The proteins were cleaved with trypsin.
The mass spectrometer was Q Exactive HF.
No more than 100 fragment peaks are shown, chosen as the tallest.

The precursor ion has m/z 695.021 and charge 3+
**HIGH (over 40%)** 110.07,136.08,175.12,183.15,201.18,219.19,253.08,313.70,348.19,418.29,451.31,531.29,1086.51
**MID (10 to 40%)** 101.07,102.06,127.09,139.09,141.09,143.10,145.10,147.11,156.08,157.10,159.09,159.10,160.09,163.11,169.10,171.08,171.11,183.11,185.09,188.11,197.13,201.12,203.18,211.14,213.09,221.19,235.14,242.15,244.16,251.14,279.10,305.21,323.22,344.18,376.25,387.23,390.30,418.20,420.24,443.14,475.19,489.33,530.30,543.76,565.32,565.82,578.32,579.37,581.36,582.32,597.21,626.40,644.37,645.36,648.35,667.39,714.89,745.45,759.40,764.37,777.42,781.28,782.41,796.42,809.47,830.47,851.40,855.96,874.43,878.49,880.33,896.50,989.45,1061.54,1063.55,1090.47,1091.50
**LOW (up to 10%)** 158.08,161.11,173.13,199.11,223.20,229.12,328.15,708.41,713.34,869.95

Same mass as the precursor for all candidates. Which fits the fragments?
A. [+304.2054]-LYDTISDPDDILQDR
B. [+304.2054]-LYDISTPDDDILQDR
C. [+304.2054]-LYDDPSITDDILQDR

Answer: B

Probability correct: 99%
Assignments:
- 175.12: y1
- 418.20: y3
- 531.29: y4
- 644.37: y5
- 759.40: y6
- 874.43: y7
- 989.45: y8
- 1086.51: y9
- 543.76: y9++
- 418.29: b1
- 581.36: b2
- 809.47: b4
- 896.50: b5
- 878.49: b5-H2O
- 390.30: a1
- 443.14: int. PDDD
- 101.07: immonium Q
- 136.08: immonium Y